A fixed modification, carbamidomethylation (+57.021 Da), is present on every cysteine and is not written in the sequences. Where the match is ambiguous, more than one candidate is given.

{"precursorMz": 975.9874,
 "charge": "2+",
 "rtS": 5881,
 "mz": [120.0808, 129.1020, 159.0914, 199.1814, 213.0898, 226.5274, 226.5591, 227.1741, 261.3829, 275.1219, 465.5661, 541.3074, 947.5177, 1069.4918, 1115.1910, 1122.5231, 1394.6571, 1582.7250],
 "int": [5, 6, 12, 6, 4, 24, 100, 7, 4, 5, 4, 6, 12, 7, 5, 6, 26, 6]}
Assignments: y12 1394.6571, y9 1069.4918, b2 227.1741, y14 1582.7250, a2 199.1814
Proposed peptide: ILAAGMPDLATDMAEYIR (0.60)
Observed mass: 1949.960 Da

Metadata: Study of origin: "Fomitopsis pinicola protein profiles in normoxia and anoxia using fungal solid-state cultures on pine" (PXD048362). The sample analysed here came from Fomitopsis pinicola. Peptides were generated by digestion with trypsin. The experiment used Orbitrap Exploris 480 as its mass spectrometer.